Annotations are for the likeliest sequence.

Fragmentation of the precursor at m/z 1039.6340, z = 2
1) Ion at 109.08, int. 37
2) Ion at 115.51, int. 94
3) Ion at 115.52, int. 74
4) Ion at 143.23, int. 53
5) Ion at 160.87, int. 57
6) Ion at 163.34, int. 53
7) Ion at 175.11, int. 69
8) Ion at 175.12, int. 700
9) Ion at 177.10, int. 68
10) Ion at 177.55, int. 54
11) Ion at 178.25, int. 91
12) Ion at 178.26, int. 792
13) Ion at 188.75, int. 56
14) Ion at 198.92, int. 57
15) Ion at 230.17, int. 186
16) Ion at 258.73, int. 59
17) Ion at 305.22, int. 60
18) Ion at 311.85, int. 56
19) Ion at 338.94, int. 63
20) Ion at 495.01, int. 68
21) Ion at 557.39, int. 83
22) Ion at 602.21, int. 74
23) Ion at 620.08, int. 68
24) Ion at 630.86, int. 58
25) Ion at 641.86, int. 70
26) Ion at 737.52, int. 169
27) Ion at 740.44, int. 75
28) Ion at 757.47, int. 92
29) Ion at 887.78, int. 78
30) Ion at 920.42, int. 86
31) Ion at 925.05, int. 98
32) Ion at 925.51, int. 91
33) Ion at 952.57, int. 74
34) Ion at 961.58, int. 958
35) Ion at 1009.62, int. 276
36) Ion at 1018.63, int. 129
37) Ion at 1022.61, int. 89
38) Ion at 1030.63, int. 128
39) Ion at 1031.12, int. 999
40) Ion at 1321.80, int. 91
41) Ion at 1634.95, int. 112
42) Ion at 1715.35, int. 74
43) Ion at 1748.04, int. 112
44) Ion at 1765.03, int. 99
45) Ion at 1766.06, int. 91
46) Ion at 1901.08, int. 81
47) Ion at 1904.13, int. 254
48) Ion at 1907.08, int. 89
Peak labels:
* 175.12 = y(1) +R
* 557.39 = y(4) +LLR
* 757.47 = y(6) +AE
* 737.52 = b(1) +(tmtpro)-K(tmtpro)
* 1321.80 = b(6)
* 1634.95 = b(9) +AEL
* 1748.04 = b(10) +L
* 1904.13 = b(11) +R
* 952.57 = b(11)^2
* 740.44 = y(6)-17
* 1030.63 = prec-18^2
* 1031.12 = prec-17^2
* 305.22 = whole tag
Peptide call: (tmtpro)-K(tmtpro)LEVNEAELLRR
Estimated probability: 0.99
Mods: a TMTpro tag on the N-terminus and a TMTpro tag on K1; Molecular formula: C79[13C]14H162N22[15N]4O26; Mass error: +1.4 ppm; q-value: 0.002; From protein: Caveolae-associated protein 1 (Cavin1, O54724); Position in protein: 139-150; Organism: Mus musculus; Observed mass: 2077.253 Da; Order taken from the database: L2-E6, A7-E8

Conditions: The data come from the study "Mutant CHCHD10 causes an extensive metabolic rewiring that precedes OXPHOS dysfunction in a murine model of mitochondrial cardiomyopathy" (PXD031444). The sample comes from Mus musculus. Conditions of this sample: material: heart. Digestion protease: trypsin. Acquisition details: instrument Orbitrap Fusion Lumos, fragmentation HCD.